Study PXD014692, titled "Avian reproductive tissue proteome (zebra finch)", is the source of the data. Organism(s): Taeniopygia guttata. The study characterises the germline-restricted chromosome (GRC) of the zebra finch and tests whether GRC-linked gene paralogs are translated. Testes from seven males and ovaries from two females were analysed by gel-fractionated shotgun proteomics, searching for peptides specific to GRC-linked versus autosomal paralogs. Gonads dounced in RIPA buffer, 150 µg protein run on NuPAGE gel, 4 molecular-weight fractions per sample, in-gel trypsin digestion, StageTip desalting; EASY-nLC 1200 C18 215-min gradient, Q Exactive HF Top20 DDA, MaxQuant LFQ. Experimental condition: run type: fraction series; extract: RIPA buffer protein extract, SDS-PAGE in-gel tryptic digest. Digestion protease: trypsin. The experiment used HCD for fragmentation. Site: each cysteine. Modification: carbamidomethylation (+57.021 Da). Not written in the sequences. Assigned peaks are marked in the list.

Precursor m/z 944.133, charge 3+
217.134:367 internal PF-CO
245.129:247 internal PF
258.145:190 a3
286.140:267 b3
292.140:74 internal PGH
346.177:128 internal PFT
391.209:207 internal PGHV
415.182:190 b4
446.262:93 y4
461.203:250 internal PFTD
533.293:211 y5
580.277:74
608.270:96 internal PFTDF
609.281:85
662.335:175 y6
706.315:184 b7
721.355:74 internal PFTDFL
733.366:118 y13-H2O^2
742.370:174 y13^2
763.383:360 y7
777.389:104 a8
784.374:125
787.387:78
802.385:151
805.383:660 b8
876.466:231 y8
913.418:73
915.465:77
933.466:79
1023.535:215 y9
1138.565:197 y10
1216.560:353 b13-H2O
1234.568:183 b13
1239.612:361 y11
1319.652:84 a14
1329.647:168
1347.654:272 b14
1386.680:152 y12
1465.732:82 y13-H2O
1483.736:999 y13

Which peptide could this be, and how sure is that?
DGIEPGHVPGSTSIPFTDFLTESGLEK
Match confidence: 0.99
Close rivals: none

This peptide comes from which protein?
Potassium channel tetramerization domain containing 17 (MPST, A0A674GBG0), residues 198 to 224.

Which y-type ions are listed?
y4, y5, y6, y7, y8, y9, y10, y11, y12 and y13.

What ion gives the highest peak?
m/z 1483.736 = y13; the last 13 residues (PFTDFLTESGLEK), charge 1+.